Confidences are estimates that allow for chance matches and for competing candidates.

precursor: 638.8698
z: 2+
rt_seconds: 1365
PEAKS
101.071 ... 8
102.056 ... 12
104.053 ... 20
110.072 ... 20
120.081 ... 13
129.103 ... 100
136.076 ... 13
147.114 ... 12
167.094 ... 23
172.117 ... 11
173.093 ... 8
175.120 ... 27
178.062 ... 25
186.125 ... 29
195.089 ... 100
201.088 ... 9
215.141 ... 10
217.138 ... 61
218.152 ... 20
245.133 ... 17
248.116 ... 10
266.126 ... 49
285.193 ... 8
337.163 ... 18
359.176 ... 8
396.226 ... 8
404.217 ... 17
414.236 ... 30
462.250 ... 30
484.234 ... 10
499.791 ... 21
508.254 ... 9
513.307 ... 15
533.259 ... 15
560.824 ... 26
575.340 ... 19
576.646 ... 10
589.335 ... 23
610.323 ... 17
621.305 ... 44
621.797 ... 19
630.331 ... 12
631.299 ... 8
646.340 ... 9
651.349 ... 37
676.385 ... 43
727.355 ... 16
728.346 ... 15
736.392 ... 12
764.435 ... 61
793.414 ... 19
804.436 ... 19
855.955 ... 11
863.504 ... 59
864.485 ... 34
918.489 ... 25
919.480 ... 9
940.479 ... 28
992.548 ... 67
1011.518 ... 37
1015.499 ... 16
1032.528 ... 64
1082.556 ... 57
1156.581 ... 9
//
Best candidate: VGKEVIYELAR, probability 99%
Mods: none; Chemical formula: C58H97N15O17; Theoretical neutral mass: 1275.7187 Da; Bonds covered: 8 of 10; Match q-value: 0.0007; Precursor neutral mass: 1275.725 Da; Residues the ladder does not order: Y7-E8, L9-A10
Assigned peaks:
175.120,y1
651.349,y5
764.435,y6
863.504,y7
992.548,y8
560.824,y9²⁺
589.335,y10²⁺
285.193,b3
414.236,b4
513.307,b5
918.489,b8
396.226,b4-H2O
129.103,a2
102.056,Imm-E
136.076,Imm-Y

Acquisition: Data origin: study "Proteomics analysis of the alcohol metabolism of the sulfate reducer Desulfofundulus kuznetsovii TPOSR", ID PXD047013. The sample was sourced from Desulfofundulus sp. TPOSR. Experimental condition: strain: TPOSR (DSM 110707); genome: GCF_011393055.1; material: cells; treatment: methanol (20 mM) as electron donor; time: mid-exponential phase. Peptides were produced with trypsin as the protease. Measured on Orbitrap Exploris 480 (HCD).